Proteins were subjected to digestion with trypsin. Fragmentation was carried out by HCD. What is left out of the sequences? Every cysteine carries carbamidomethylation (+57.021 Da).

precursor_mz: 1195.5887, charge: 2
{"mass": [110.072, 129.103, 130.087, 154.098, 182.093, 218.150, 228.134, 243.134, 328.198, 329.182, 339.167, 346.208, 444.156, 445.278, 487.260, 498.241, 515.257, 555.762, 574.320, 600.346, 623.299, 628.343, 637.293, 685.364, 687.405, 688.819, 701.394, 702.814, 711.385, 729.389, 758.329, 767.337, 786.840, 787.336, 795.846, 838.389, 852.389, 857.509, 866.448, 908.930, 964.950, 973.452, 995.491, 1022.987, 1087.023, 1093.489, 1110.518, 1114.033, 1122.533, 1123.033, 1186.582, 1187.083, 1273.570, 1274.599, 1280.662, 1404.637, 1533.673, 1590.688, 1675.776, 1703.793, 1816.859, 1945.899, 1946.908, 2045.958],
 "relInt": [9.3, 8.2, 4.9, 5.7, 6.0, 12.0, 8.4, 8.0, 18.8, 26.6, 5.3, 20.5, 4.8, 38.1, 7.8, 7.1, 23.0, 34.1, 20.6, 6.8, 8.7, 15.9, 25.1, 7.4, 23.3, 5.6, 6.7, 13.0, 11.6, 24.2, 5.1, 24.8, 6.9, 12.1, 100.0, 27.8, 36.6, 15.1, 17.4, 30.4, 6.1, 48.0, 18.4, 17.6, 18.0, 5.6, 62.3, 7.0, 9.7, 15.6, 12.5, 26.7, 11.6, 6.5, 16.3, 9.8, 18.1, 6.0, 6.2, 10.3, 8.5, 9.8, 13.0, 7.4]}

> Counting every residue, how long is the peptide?
Its length is 21 residues.

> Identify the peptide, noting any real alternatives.
RGATELTHEDYMEGILEVQAK - near certain, 99%

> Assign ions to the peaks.
218.150 y2 | 346.208 y3 | 445.278 y4 | 574.320 y5 | 687.405 y6 | 857.509 y8 | 1280.662 y11 | 515.257 b5 | 628.343 b6 | 729.389 b7 | 866.448 b8 | 995.491 b9 | 1110.518 b10 | 555.762 b10(2+) | 637.293 b11(2+) | 702.814 b12(2+) | 1533.673 b13 | 767.337 b13(2+) | 1590.688 b14 | 795.846 b14(2+) | 852.389 b15(2+) | 1816.859 b16 | 908.930 b16(2+) | 1945.899 b17 | 973.452 b17(2+) | 1022.987 b18(2+) | 1087.023 b19(2+) | 1122.533 b20(2+) | 129.103 y1-H2O | 130.087 y1-NH3 | 328.198 y3-H2O | 329.182 y3-NH3 | 711.385 b7-H2O | 1093.489 b10-NH3 | 758.329 b13-H2O(2+) | 786.840 b14-H2O(2+) | 787.336 b14-NH3(2+) | 487.260 a5 | 600.346 a6 | 701.394 a7 | 1186.582 prec-H2O(2+) | 1187.083 prec-NH3(2+) | 228.134 internal VQ | 243.134 internal EL | 110.072 imm. H | 1123.033 b20(2+) iso1 | 1946.908 b17 iso1